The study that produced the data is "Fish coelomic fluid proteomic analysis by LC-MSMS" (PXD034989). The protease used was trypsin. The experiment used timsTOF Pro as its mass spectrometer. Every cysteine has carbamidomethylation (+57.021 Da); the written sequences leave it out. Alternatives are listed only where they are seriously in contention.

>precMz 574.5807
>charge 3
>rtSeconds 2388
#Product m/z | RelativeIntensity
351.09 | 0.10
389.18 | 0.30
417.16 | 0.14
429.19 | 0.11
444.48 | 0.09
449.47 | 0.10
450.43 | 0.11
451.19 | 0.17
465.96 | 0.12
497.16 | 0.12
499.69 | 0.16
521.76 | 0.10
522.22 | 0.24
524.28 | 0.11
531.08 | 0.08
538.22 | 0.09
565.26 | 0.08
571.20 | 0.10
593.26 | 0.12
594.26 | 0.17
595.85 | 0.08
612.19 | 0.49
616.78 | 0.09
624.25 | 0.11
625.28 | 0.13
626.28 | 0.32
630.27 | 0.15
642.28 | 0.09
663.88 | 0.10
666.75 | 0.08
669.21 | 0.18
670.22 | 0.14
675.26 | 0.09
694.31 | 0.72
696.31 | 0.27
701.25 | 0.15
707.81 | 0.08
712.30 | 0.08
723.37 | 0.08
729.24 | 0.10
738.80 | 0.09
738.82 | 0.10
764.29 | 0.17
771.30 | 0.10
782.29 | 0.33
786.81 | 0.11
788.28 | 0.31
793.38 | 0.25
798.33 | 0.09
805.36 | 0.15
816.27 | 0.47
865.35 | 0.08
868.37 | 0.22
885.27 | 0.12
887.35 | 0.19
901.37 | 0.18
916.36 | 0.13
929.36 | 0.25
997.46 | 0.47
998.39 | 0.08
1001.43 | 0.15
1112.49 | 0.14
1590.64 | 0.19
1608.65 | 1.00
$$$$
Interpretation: IDEDHDGFVTADEMK
How sure: 99%
Formula: C72H108N18O29S | Calculated mass: 1720.7250 Da | Precursor error: -2.8 ppm | Intensity explained: 42% | Bonds covered: 9 of 14 | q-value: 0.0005
Annotation:
* 389.18 = y3-H2O
* 417.16 = internal TADE
* 497.16 = internal DEDH
* 522.22 = y4
* 593.26 = y5
* 625.28 = y11 2+
* 694.31 = y6
* 738.80 = y13-NH3 2+
* 764.29 = b7-H2O
* 782.29 = b7
* 793.38 = y7
* 901.37 = a8
* 929.36 = b8
* 997.46 = y9
* 1112.49 = y10
* 1590.64 = y14-H2O
* 1608.65 = y14